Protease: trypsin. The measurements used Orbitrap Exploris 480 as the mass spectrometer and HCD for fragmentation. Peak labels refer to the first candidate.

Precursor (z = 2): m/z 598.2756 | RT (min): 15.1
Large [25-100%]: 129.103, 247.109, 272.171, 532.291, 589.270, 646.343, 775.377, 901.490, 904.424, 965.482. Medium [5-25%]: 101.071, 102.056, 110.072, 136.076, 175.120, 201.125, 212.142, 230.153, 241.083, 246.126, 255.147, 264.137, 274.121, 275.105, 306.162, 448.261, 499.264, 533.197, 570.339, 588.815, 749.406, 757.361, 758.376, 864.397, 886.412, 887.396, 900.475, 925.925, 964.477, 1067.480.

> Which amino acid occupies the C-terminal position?
Arginine, R.

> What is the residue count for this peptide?
Length: 9 residues.

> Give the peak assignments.
175.120 (y1+ +R); 272.171 (y2+ +P); 532.291 (y4+ +PY); 646.343 (y5+ +N); 775.377 (y6+ +E); 904.424 (y7+ +E); 1067.480 (y8+ +Y); 255.147 (y2-NH3+); 757.361 (y6-H2O+); 886.412 (y7-H2O+); 887.396 (y7-NH3+); 274.121 (b2-H2O+); 275.105 (b2-NH3+); 533.197 (b4-NH3+); 101.071 (a1+); 264.137 (a2+); 589.270 (parent-H2O++); 102.056 (E immonium); 136.076 (Y immonium)

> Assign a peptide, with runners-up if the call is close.
QYEENPYPR - 99%

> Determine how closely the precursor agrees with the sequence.
The calculated m/z is 598.2726, so the error is +5.1 ppm.

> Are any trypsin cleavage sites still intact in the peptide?
None.